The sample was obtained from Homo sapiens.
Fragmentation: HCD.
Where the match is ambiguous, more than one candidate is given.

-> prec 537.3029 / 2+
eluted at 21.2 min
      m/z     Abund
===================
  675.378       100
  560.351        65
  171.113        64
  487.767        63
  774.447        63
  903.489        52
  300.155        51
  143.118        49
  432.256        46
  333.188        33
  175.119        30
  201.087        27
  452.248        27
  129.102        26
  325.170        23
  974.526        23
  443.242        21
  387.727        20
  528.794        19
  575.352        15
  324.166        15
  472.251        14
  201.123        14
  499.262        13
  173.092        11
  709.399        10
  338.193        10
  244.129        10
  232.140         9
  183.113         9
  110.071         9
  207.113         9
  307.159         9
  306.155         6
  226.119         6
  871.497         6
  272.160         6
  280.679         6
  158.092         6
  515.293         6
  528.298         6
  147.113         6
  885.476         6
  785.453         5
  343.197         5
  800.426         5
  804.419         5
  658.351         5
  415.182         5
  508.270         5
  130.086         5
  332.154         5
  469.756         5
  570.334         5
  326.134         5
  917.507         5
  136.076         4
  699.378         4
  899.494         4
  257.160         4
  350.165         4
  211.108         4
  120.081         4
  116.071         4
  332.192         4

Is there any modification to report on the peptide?
None to report.

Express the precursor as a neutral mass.
Computed: 1072.591 Da. Method: (m/z − 1.00728) × 2.

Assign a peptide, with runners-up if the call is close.
VAEVDKVTGR (99%)

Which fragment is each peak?
175.119 = y1, 232.140 = y2, 333.188 = y3, 432.256 = y4, 560.351 = y5, 280.679 = y5(2+), 675.378 = y6, 338.193 = y6(2+), 774.447 = y7, 387.727 = y7(2+), 903.489 = y8, 452.248 = y8(2+), 974.526 = y9, 487.767 = y9(2+), 171.113 = b2, 300.155 = b3, 158.092 = y1-NH3, 658.351 = y6-NH3, 885.476 = y8-H2O, 443.242 = y8-H2O(2+), 143.118 = a2, 272.160 = a3, 528.298 = prec-H2O(2+), 173.092 = int AE-CO, 183.113 = int VT-H2O, 201.087 = int AE, 201.123 = int VT, 244.129 = int DK, 343.197 = int VDK, 415.182 = int AEVD

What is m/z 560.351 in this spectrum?
m/z: 560.351 | Ion: y5 | Description: the last 5 residues (KVTGR), charge 1+

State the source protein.
Small ribosomal subunit protein eS21 (RPS21, P63220), residues 36 to 45.

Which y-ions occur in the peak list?
y1, y2, y3, y4, y5, y6, y7, y8 and y9.

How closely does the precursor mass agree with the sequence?
That is an error of +3.3 ppm, since the calculated m/z is 537.3011.